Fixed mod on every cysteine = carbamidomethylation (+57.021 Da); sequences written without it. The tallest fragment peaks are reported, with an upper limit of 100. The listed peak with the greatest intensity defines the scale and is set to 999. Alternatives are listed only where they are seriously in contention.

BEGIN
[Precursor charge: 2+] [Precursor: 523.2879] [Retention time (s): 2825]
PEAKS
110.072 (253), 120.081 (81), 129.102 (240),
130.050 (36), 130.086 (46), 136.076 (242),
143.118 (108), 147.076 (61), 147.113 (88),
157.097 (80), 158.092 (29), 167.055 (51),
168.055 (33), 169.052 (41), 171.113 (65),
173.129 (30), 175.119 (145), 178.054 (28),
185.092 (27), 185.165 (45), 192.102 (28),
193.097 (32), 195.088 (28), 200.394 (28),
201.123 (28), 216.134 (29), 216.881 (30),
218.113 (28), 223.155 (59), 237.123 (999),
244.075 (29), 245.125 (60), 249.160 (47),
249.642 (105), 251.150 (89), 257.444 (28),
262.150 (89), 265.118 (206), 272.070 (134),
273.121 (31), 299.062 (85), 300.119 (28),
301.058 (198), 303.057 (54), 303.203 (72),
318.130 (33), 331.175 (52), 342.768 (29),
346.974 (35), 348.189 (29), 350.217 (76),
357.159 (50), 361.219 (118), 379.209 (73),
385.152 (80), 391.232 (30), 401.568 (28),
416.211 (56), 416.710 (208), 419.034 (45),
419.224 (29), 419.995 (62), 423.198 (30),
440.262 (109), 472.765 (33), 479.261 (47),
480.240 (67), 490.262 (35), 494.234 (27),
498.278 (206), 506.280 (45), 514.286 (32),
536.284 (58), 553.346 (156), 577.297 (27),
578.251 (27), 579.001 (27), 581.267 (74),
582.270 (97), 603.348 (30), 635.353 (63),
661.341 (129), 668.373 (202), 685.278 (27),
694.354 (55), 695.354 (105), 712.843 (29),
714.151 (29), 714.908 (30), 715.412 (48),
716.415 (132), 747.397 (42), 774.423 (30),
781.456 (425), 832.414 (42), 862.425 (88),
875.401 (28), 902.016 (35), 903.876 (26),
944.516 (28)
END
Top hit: TYLDIHGVK (0.99)
Molecular formula: C48H76N12O14
Mass error: +0.8 ppm
Share of listed intensity explained: 40%
Cleavages seen: 7 of 8
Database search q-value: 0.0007
Protein's organism: Phaffia rhodozyma
Order not fixed by the main ion series: G7-V8
Labelled peaks: imm. H at 110.072, y(1)-H2O at 129.102, y(1)-NH3 at 130.086, imm. Y at 136.076, y(1) at 147.113, a(2) at 237.123, b(2) at 265.118, y(3) at 303.203, y(7)++ at 391.232, internal DIHG at 423.198, y(4) at 440.262, y(8)++ at 472.765, internal LDIH at 479.261, precursor-H2O++ at 514.286, y(5) at 553.346, y(6) at 668.373, y(7) at 781.456, y(8) at 944.516

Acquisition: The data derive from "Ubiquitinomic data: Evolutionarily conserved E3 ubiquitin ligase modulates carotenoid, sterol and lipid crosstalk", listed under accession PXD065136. Source species: Phaffia rhodozyma. The sample: strain: CBS 6938; genotype: wild type; material: cells; time: 12 h culture; extract: K-ε-GG ubiquitin remnant peptide enrichment. Proteolytic enzyme: trypsin. Measured on Q Exactive HF-X (HCD).